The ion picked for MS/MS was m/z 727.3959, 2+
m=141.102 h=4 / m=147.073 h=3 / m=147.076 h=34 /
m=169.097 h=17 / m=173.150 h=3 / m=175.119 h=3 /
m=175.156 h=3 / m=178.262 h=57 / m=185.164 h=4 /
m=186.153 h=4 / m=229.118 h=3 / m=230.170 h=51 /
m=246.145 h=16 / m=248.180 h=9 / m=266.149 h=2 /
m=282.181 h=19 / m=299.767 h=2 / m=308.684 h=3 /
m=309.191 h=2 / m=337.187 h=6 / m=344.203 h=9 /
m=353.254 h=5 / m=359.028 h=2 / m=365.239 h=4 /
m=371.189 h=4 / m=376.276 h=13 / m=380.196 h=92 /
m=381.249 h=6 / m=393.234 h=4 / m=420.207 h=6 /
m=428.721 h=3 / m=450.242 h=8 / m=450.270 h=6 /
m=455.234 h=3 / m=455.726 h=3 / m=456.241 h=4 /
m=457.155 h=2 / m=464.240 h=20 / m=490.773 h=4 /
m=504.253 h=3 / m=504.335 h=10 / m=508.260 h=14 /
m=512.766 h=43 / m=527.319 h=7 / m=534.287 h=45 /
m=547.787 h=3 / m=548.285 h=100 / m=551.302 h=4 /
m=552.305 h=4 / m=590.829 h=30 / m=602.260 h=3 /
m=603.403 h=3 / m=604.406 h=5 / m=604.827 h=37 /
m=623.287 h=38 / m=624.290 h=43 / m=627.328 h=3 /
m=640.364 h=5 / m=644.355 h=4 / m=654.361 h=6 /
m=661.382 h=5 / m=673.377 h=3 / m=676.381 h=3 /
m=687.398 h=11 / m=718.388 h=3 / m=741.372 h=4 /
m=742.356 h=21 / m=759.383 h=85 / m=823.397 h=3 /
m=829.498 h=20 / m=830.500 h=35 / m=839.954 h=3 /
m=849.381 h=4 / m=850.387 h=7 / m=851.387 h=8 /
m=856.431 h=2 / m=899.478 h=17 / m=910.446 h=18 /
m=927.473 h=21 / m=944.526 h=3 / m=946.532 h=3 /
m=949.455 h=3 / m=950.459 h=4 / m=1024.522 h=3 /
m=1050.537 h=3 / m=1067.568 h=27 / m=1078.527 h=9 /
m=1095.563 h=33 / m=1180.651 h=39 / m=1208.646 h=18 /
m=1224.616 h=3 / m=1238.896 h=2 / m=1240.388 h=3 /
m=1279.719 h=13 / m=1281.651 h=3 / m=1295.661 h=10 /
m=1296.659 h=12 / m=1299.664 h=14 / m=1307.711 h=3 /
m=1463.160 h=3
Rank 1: (tmt)-REEDPAPALVQ (prob. 75%)
Measured neutral mass: 1452.777 Da
Labelled peaks:
m/z 147.076: y1
m/z 246.145: y2
m/z 527.319: y5
m/z 644.355: b3
m/z 759.383: b4
m/z 856.431: b5
m/z 428.721: b5++
m/z 927.473: b6
m/z 464.240: b6++
m/z 1024.522: b7
m/z 512.766: b7++
m/z 1095.563: b8
m/z 548.285: b8++
m/z 1208.646: b9
m/z 604.827: b9++
m/z 1307.711: b10
m/z 654.361: b10++
m/z 229.118: y2-NH3
m/z 627.328: b3-NH3
m/z 741.372: b4-H2O
m/z 742.356: b4-NH3
m/z 420.207: b5-NH3++
m/z 910.446: b6-NH3
m/z 455.234: b6-H2O++
m/z 455.726: b6-NH3++
m/z 504.253: b7-NH3++
m/z 1078.527: b8-NH3
m/z 899.478: a6
m/z 1067.568: a8
m/z 1180.651: a9
m/z 1279.719: a10
m/z 718.388: prec-H2O++
m/z 266.149: int PAP
m/z 282.181: int PAL
m/z 337.187: int PAPA
m/z 381.249: int PALV
m/z 450.270: int PAPAL
m/z 230.170: intact tag

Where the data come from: The biological source of the sample is Cricetulus griseus. Recorded for this sample: tmt channels: CHO-K1-IgG cells, CHL-YN-IgG cells, lung tissue (triplicates); fraction: 23. Enzymatic digestion was performed using trypsin. Acquisition: HCD on Orbitrap Fusion Lumos.